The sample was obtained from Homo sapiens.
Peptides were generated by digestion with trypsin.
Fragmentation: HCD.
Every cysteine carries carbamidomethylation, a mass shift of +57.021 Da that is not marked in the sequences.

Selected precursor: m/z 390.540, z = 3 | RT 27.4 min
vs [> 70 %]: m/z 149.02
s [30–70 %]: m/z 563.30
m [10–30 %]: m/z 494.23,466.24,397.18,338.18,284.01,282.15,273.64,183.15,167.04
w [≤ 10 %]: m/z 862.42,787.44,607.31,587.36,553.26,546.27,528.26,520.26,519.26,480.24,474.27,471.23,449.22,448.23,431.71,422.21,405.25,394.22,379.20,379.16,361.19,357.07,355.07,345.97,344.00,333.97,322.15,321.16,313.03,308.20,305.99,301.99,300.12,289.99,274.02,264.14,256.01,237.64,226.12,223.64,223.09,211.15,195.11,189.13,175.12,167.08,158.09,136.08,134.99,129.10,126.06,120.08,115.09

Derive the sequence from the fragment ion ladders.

The precursor is at m/z 390.540, its charge is 3+, and its neutral mass is 1168.598 Da.

The y ions, taken from the C-terminus, build up from water plus a proton (19.018):
y1 175.12: +156.10 = R
y2 338.18: +163.06 = Y
y3 466.24: +128.06 = Q
y4 563.30: +97.06 = P
y ion 862.42: +299.12 = an unresolved gap
Step from the last y ion to MH+: 307.19 = an unresolved gap

Starting from a proton (1.007), the b series reads from the N-terminus:
b2 211.15: +210.14 = perhaps L/I + P (order unknown)
b3 308.20: +97.05 = P
b4 405.25: +97.05 = P
b6 607.31: +202.06 = perhaps A + M, or D + S (order unknown)

The steps fix [gap 210.14]PP[gap 202.06]PQYR, where a mass stands for residues that they leave open.

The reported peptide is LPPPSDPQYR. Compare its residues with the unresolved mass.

210.14 Da is LP, whose residues add up to 210.137.
202.06 Da is SD, whose residues add up to 202.059.
Its calculated mass is 1168.588 Da, and the precursor gives 1168.598.

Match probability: 99%
Peak labels: 175.12 y1, 338.18 y2, 466.24 y3, 563.30 y4, 282.15 y4++, 862.42 y7, 431.71 y7++, 480.24 y8++, 211.15 b2, 308.20 b3, 405.25 b4, 607.31 b6, 158.09 y1-NH3, 321.16 y2-NH3, 449.22 y3-NH3, 546.27 y4-NH3, 273.64 y4-NH3++, 471.23 y8-H2O++, 474.27 b5-H2O, 183.15 a2, 195.11 int. PP, 226.12 int. PQ, 300.12 int. PSD, 379.20 int. PPPS, 397.18 int. PPSD, 494.23 int. PPPSD, 136.08 Y immonium